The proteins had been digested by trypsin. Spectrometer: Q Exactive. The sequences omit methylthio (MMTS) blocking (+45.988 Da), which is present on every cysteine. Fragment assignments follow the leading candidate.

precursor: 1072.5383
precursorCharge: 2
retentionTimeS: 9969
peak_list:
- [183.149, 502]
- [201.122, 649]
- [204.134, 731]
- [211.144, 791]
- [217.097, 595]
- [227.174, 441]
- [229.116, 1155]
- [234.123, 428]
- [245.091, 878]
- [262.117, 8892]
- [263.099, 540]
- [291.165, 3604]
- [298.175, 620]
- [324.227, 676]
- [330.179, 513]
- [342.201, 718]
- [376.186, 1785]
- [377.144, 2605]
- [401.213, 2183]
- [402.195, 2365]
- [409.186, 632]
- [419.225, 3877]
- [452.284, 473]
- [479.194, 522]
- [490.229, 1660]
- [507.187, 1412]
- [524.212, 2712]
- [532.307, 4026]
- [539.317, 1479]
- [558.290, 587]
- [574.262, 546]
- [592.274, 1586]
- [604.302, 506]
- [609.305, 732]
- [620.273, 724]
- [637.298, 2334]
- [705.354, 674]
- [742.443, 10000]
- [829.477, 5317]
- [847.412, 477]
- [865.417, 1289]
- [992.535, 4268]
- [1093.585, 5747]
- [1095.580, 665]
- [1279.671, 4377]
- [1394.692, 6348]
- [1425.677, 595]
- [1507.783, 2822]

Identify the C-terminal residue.
The residue is lysine (K).

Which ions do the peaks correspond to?
204.13  y2
291.17  y3
419.23  y4
532.31  y5
742.44  y7
829.48  y8
992.54  y9
1093.59  y10
1279.67  y11
1394.69  y12
1507.78  y13
262.12  b2
409.19  b3
524.21  b4
637.30  b5
401.21  y4-H2O
402.20  y4-NH3
245.09  b2-NH3
507.19  b4-NH3
620.27  b5-NH3
234.12  a2
609.31  a5
183.15  int. PI-CO
201.12  int. DL-CO
211.14  int. PI
227.17  int. LL
229.12  int. DL
298.18  int. SPI
324.23  int. PII
342.20  int. DLL
376.19  int. FDL
377.14  int. NFD
452.28  int. PIIQ
490.23  int. NFDL
539.32  int. PIIQS

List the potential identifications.
FNFDLLDWTYSPIIQSGK
How sure: 0.99

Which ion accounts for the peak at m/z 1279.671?
m/z 1279.671 = y11; the last 11 residues (WTYSPIIQSGK), charge 1+.

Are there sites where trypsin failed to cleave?
Count: 0.